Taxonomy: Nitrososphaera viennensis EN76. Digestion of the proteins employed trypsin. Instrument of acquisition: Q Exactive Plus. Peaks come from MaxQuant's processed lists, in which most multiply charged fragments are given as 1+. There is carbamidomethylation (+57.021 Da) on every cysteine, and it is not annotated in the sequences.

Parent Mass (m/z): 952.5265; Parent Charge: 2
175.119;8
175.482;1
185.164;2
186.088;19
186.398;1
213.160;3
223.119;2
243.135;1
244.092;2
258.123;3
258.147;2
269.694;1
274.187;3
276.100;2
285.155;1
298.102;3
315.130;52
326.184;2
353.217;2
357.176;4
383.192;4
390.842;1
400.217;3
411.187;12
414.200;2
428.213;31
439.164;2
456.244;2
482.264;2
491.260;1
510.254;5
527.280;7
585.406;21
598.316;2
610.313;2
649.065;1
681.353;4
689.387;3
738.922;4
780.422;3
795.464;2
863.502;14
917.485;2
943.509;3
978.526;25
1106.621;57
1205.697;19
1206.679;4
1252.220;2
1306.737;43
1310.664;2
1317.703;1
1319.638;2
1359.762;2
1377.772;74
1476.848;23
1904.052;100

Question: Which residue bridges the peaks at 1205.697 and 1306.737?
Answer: The observed gap, 101.040, agrees with the residue mass of threonine (T), 101.048.

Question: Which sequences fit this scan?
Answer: ANELVATVKDYDVIVVR
ID confidence: firm

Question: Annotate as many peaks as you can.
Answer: 175.119 is y1+, 274.187 is y2+, 585.406 is y5+, 863.502 is y7+, 978.526 is y8+, 1106.621 is y9+, 1205.697 is y10+, 1306.737 is y11+, 1377.772 is y12+, 689.387 is y12++, 1476.848 is y13+, 738.922 is y13++, 795.464 is y14++, 186.088 is b2+, 315.130 is b3+, 428.213 is b4+, 527.280 is b5+, 598.316 is b6+, 1319.638 is b12+, 1359.762 is y12-H2O+, 298.102 is b3-NH3+, 411.187 is b4-NH3+, 510.254 is b5-NH3+, 681.353 is b7-H2O+, 780.422 is b8-H2O+, 400.217 is a4+, 943.509 is prec-H2O++, 1904.052 is prec+, 185.164 is LV-CO internal, 213.160 is LV internal, 243.135 is EL internal, 244.092 is NE internal, 357.176 is NEL internal, 456.244 is NELV internal

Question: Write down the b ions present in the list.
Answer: b2, b3, b4, b5, b6 and b12.

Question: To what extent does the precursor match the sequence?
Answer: Calc. m/z 952.5280, error -1.6 ppm.